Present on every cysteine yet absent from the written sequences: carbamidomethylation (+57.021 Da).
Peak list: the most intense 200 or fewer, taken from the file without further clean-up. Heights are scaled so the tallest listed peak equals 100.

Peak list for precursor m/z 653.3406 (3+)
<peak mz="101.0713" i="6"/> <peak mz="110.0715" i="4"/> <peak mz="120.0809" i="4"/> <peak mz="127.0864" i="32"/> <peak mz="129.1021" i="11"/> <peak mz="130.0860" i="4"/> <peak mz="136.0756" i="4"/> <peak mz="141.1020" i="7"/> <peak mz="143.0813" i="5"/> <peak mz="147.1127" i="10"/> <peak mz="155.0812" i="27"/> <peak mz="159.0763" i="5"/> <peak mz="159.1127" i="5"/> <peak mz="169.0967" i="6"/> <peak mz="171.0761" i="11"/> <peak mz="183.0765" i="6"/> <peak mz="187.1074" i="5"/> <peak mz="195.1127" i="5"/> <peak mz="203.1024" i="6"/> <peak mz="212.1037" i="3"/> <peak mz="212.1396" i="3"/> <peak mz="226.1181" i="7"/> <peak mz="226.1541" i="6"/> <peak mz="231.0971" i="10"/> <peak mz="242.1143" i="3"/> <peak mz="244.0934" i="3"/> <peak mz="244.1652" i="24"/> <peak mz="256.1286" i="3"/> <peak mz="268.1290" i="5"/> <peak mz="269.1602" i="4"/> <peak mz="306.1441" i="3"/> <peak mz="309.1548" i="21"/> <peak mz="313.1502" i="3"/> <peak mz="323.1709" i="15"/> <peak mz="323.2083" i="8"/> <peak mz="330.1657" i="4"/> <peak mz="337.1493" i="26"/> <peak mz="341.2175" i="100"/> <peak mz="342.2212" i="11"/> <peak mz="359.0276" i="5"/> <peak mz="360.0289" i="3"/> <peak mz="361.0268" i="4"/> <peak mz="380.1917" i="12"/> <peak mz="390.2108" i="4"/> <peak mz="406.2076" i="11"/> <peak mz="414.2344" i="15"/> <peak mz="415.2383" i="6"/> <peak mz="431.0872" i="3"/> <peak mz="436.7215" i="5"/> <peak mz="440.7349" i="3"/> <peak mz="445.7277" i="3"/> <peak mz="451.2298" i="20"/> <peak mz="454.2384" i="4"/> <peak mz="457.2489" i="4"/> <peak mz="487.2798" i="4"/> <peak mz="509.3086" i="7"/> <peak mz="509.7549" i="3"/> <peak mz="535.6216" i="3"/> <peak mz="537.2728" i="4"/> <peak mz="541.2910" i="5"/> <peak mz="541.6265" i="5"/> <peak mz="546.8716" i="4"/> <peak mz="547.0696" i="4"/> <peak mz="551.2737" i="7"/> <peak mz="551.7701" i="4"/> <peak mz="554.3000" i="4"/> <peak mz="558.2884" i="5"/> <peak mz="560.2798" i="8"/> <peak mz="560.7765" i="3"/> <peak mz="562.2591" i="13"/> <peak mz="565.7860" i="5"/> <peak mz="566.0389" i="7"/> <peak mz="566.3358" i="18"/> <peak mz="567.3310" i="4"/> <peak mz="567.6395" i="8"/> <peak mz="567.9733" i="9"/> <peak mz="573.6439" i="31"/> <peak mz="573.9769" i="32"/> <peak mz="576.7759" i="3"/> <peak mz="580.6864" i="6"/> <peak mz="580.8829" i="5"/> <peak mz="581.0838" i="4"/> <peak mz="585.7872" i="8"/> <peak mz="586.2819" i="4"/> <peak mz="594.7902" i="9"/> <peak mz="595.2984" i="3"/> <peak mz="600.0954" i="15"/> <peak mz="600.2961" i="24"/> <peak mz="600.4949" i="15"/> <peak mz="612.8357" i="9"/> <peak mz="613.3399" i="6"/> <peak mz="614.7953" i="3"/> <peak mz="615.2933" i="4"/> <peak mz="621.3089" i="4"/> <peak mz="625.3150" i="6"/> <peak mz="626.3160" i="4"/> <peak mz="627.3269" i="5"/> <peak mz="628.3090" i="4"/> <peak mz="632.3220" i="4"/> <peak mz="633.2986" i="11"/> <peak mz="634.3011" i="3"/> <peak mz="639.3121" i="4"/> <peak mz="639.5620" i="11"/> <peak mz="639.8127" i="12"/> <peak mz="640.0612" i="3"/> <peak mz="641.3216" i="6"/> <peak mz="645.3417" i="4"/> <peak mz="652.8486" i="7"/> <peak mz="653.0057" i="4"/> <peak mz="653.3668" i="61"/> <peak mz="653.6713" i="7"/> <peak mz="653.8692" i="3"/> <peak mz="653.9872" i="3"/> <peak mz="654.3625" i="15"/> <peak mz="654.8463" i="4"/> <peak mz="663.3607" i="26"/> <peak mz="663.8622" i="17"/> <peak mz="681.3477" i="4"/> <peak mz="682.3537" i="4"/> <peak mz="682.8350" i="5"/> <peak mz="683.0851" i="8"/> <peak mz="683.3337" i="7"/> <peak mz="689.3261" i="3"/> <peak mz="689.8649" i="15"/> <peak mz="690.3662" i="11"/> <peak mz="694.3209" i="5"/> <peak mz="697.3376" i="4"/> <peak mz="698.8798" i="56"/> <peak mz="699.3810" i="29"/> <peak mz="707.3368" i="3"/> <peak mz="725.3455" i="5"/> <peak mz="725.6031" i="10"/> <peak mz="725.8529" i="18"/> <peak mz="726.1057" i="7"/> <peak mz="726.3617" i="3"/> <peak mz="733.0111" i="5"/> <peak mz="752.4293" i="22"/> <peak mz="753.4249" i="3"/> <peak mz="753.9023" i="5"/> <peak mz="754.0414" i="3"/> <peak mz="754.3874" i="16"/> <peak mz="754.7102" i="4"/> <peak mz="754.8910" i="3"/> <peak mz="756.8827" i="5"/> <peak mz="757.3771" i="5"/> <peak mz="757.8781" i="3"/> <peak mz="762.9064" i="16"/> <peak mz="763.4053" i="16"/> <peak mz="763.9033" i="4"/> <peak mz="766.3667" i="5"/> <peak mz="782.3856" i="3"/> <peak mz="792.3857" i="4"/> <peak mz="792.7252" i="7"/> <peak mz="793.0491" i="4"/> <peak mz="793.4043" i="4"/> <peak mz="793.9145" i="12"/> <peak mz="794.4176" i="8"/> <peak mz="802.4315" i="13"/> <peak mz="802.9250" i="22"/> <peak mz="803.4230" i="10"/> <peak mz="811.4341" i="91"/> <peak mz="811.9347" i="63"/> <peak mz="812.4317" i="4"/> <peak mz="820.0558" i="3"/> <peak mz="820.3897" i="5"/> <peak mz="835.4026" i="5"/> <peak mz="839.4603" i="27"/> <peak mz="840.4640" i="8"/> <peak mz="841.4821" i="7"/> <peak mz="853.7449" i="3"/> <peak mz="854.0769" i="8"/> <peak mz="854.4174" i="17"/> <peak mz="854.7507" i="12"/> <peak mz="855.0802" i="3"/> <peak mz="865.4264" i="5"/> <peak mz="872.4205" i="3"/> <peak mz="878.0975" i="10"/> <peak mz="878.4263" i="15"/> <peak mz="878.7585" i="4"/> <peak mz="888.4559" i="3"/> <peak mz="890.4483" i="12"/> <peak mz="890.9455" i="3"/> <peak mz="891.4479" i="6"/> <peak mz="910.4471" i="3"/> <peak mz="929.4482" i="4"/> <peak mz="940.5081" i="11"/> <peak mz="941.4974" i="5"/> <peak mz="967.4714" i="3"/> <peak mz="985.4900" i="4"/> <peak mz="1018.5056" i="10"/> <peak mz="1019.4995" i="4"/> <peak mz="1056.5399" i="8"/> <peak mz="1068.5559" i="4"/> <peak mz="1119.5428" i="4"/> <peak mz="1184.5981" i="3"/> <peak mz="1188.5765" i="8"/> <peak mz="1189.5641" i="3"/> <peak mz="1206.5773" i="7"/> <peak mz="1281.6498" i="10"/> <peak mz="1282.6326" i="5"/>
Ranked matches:
1) (-17.03)-QAGPPQATRQTSVSGPAPPK (confident)
Elemental formula: C84H136N26O28 | Calculated monoisotopic mass: 1957.0017 Da | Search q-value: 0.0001 | Organism: Homo sapiens | Neutral mass: 1957.000 Da | Residues the ladder does not order: Q1-A2, V13-G15, P16-A17
Fragment annotation: 101.0713 is imm(Q) | 129.1021 is y1-H2O+ | 130.0860 is y1-NH3+ | 141.1020 is internal-PA-CO | 147.1127 is y1+ | 155.0812 is a2+ | 159.1127 is internal-SV-CO | 169.0967 is internal-PA | 183.0765 is b2+ | 187.1074 is internal-SV | 195.1127 is internal-PP | 212.1037 is a3+ | 226.1181 is internal-PQ | 226.1541 is y2-H2O+ | 242.1143 is internal-SGP | 244.1652 is y2+ | 309.1548 is a4+ | 313.1502 is internal-SGPA | 323.1709 is internal-PPQ | 323.2083 is y3-H2O+ | 337.1493 is b4+ | 341.2175 is y3+ | 342.2212 is y3+ M+1 | 380.1917 is internal-GPPQ | 436.7215 is b9-H2O++ | 445.7277 is b9++ | 457.2489 is internal-QATR | 509.3086 is y5+ | 509.7549 is b10++ | 551.2737 is b11-H2O++ | 551.7701 is b11-H2O++ M+1 | 554.3000 is internal-PQATR | 560.2798 is b11++ | 560.7765 is b11++ M+1 | 562.2591 is b6+ | 573.6439 is y17+++ | 573.9769 is y17+++ M+1 | 594.7902 is b12-H2O++ | 612.8357 is y12++ | 613.3399 is y12++ M+1 | 615.2933 is b7-H2O+ | 633.2986 is b7+ | 634.3011 is b7+ M+1 | 663.3607 is y13++ | 663.8622 is y13++ M+1 | 698.8798 is y14++ | 699.3810 is y14++ M+1 | 752.4293 is y8+ | 753.9023 is y15-H2O++ | 762.9064 is y15++ | 763.4053 is y15++ M+1 | 763.9033 is y15++ M+2 | 802.4315 is y16-H2O++ | 802.9250 is y16-NH3++ | 803.4230 is y16-NH3++ M+1 | 811.4341 is y16++ | 811.9347 is y16++ M+1 | 812.4317 is y16++ M+2 | 839.4603 is y9+ | 840.4640 is y9+ M+1 | 890.4483 is b9+ | 891.4479 is b9+ M+1 | 940.5081 is y10+ | 1018.5056 is b10+ | 1119.5428 is b11+ | 1188.5765 is b12-H2O+ | 1189.5641 is b12-NH3+ | 1206.5773 is b12+

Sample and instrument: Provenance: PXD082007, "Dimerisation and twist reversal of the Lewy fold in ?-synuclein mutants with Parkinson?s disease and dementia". Sample organism: Homo sapiens. Proteolytic enzyme: trypsin. Fragmentation was carried out by HCD.